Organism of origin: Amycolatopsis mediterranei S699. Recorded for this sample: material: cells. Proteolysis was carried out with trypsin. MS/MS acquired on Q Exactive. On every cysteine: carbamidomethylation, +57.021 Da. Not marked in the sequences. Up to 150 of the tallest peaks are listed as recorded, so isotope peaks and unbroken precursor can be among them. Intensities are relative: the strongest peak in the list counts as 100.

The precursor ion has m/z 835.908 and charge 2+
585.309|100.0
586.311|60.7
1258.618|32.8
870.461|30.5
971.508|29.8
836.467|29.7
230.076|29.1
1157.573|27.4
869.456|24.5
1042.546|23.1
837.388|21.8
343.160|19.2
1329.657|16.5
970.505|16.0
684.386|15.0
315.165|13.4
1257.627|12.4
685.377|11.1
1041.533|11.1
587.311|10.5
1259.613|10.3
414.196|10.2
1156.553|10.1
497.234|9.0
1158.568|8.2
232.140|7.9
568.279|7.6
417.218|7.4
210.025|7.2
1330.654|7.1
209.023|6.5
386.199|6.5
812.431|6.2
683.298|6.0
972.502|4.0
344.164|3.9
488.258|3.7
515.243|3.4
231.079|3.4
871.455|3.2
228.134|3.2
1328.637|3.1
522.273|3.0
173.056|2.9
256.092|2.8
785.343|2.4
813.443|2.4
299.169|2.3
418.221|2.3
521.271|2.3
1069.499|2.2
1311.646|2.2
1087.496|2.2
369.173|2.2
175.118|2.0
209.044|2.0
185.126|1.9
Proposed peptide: DGGLATDATGQVPAGQGR
How sure: very strong, 99%
Chemical formula: C67H111N23O27; Monoisotopic mass: 1669.8020 Da; Intensity explained: 59%; Backbone bonds with an ion: 15 of 17; Neutral mass: 1669.801 Da; Order taken from the database: D1-G2, G15-Q16
What each peak is: 175.118 = y1, 232.140 = y2, 417.218 = y4, 488.258 = y5, 585.309 = y6, 684.386 = y7, 812.431 = y8, 869.456 = y9, 970.505 = y10, 1041.533 = y11, 521.271 = y11^2, 1156.553 = y12, 1257.627 = y13, 1328.637 = y14, 173.056 = b2, 230.076 = b3, 343.160 = b4, 414.196 = b5, 515.243 = b6, 568.279 = y6-NH3, 1311.646 = y14-NH3, 497.234 = b6-H2O, 683.298 = b8-H2O, 315.165 = a4, 386.199 = a5, 185.126 = int. LA, 228.134 = int. QV, 299.169 = int. GGLA, 231.079 = b3 iso1, 344.164 = b4 iso1, 418.221 = y4 iso1, 586.311 = y6 iso1, 587.311 = y6 iso2